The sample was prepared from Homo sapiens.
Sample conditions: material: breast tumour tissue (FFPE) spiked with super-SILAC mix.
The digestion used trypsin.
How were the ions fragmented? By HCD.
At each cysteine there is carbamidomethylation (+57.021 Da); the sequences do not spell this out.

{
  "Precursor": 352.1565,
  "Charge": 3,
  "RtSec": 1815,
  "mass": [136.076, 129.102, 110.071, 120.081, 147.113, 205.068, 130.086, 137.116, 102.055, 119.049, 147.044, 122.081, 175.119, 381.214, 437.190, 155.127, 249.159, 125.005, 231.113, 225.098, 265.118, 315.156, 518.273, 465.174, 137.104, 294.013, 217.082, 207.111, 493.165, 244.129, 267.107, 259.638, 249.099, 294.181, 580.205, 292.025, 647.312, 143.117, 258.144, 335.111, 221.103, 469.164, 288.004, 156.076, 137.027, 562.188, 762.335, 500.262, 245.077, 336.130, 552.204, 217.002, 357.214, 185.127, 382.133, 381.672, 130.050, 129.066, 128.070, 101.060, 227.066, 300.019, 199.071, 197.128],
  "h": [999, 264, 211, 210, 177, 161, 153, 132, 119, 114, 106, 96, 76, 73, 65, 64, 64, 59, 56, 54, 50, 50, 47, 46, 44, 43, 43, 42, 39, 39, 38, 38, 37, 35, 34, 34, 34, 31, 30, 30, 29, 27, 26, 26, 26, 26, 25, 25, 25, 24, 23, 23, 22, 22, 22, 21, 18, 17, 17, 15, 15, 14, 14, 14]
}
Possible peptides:
* YEN(+0.98)EHSFK | 98%
Formula: C47H63N11O17
Calculated mass: 1053.4403 Da
Source protein: Keratin, type I cytoskeletal 23 (KRT23, Q9C075)
Organism: Homo sapiens
Assigned peaks:
  147.113 y(1)
  294.181 y(2)
  381.214 y(3)
  518.273 y(4)
  259.638 y(4)++
  647.312 y(5)
  762.335 y(6)
  381.672 y(6)++
  129.102 y(1)-H2O
  130.086 y(1)-NH3
  500.262 y(4)-H2O
  315.156 y(5)-H2O++
  437.190 y(7)-H2O++
  265.118 a(2)
  217.082 int(EN(+0.98)-CO)
  225.098 int(HS)
  227.066 int(EN(+0.98)-H2O)
  245.077 int(EN(+0.98))
  249.099 int(EH-H2O)
  267.107 int(EH)
  382.133 int(N(+0.98)EH)
  469.164 int(N(+0.98)EHS)
  102.055 immonium E
  110.071 immonium H
  120.081 immonium F
  136.076 immonium Y